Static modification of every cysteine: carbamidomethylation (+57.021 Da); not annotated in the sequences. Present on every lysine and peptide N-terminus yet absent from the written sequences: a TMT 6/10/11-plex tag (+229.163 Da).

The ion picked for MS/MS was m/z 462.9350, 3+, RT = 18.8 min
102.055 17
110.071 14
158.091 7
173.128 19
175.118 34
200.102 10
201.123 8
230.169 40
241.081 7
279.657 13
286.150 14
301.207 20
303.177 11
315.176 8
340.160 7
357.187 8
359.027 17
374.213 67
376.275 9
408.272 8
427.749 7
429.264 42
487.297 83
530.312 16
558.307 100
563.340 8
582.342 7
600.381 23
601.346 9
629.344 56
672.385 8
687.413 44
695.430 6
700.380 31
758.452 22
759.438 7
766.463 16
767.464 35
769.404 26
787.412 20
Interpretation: AQEAASLIAQR
Assignment confidence: high
Precursor error: +0.1 ppm
Bonds covered: 10 of 10
Taxon: Gallus gallus
Observed mass: 1385.783 Da
What each peak is: y(1)+ 175.118 | y(2)+ 303.177 | y(3)+ 374.213 | y(4)+ 487.297 | y(5)+ 600.381 | y(6)+ 687.413 | y(7)+ 758.452 | b(1)+ 301.207 | b(2)+ 429.264 | b(3)+ 558.307 | b(4)+ 629.344 | b(5)+ 700.380 | b(6)+ 787.412 | y(1)-NH3+ 158.091 | y(2)-NH3+ 286.150 | y(3)-NH3+ 357.187 | b(6)-H2O+ 769.404 | a(3)+ 530.312 | a(4)+ 601.346 | a(5)+ 672.385 | SL-CO internal 173.128 | AQ internal 200.102 | SL internal 201.123 | immonium E 102.055 | intact tag 230.169

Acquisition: The sample analysed here came from Gallus gallus. Digest: trypsin. Precursors were fragmented using HCD; instrument: Q Exactive Plus.